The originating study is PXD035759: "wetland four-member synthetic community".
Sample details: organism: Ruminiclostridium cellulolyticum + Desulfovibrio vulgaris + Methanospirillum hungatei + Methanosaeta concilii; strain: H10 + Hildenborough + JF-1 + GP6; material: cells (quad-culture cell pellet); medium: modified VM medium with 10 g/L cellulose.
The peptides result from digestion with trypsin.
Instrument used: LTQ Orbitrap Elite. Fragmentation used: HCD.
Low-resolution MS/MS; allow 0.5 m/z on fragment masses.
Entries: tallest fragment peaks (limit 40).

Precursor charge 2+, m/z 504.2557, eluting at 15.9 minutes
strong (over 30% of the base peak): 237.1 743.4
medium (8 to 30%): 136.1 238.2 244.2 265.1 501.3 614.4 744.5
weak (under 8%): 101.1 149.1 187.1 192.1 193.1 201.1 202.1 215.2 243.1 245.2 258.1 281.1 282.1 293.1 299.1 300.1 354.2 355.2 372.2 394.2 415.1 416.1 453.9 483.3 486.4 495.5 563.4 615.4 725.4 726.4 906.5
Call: TYELEQPK, probability 99%
Chemical formula: C45H70N10O16
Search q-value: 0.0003
Protein match: Histidinol-phosphate aminotransferase (hisC, B8I5V1)
Location: 146-153
Precursor neutral mass: 1006.497 Da
Residues whose order the peaks leave open: E5-Q6, P7-K8
Peak annotations: 244.2 = y2, 501.3 = y4, 614.4 = y5, 743.4 = y6, 906.5 = y7, 453.9 = y7^2, 265.1 = b2, 394.2 = b3, 354.2 = y3-H2O, 483.3 = y4-H2O, 725.4 = y6-H2O, 237.1 = a2, 136.1 = imm(Y), 615.4 = y5 isotope, 744.5 = y6 isotope